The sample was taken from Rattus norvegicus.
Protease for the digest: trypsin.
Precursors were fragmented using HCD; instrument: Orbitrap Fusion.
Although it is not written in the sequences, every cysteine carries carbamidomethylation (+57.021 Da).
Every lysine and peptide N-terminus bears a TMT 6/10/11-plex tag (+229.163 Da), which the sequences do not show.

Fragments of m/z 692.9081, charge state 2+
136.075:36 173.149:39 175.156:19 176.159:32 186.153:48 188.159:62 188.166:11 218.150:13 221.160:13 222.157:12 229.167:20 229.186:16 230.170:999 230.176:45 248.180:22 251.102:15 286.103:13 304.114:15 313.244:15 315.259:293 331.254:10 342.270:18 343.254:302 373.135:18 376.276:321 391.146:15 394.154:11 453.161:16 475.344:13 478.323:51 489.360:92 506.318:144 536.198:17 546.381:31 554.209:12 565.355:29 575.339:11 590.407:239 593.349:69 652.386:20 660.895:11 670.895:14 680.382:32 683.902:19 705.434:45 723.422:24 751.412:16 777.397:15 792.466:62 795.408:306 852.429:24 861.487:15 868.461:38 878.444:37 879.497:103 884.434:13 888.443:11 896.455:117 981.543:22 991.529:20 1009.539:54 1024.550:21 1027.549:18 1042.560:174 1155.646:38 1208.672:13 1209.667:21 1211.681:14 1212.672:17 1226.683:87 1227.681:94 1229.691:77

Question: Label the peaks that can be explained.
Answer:
y1 376.276
y2 489.360
y3 590.407
y4 705.434
y5 792.466
y6 879.497
y7 1042.560
b1 343.254
b2 506.318
b3 593.349
b4 680.382
b5 795.408
b6 896.455
b7 1009.539
y6-H2O 861.487
y7-H2O 1024.550
b3-H2O 575.339
b5-H2O 777.397
b6-H2O 878.444
b7-H2O 991.529
a1 315.259
a2 478.323
a3 565.355
a4 652.386
a6 868.461
a7 981.543
precursor-H2O++ 683.902
internal-YS 251.102
internal-SDT-H2O 286.103
internal-SDT 304.114
internal-SSDT 391.146
internal-YSSD 453.161
imm(Y) 136.075
cleaved tag 230.170

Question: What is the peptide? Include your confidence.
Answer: IYSSDTIK, secure, 99%

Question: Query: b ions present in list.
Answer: b1, b2, b3, b4, b5, b6 and b7.

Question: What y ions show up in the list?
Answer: y1, y2, y3, y4, y5, y6 and y7.